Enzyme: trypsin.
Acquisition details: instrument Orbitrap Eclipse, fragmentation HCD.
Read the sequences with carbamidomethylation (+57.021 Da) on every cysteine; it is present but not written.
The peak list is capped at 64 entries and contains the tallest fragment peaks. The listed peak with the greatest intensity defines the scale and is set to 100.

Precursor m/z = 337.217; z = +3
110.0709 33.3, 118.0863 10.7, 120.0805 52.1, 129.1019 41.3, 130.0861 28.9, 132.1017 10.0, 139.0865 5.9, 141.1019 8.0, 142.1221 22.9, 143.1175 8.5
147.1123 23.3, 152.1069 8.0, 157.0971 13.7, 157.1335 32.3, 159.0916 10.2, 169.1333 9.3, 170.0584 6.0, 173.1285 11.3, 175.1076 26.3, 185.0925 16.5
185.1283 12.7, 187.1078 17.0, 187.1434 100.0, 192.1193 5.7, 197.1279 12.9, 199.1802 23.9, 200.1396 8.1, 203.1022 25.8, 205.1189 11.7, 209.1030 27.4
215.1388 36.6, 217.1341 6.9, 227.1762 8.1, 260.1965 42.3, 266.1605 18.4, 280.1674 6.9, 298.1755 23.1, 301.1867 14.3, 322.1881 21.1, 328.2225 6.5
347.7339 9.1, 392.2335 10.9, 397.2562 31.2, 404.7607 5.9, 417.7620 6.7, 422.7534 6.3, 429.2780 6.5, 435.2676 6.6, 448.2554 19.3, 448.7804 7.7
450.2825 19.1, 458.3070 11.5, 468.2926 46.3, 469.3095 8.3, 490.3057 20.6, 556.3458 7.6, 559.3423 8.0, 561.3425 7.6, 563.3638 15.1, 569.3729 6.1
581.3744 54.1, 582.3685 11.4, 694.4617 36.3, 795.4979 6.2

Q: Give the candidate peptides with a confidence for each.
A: LTTLLAHKL
Conf.: very high
Other candidates: none found

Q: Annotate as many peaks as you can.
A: a2+ = 187.1434, y5+ = 581.3744, y4+ = 468.2926, y2+ = 260.1965, b2+ = 215.1388, y6+ = 694.4617, immonium H = 110.0709, y3+ = 397.2562, b3-H2O+ = 298.1755, LAH internal = 322.1881, y4-H2O+ = 450.2825, b2-H2O+ = 197.1279, y1+ = 132.1017, y6++ = 347.7339, y8++ = 448.7804, LLAH internal = 435.2676, TLL internal = 328.2225, y7+ = 795.4979

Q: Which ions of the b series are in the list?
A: b2.

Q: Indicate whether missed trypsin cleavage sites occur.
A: Number missed: 1, directly after K8.

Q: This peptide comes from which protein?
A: WD repeat-containing protein 91 (Wdr91, A0A8C2MVL0), residues 737 to 745; the same sequence is also encoded elsewhere (other genes: 1).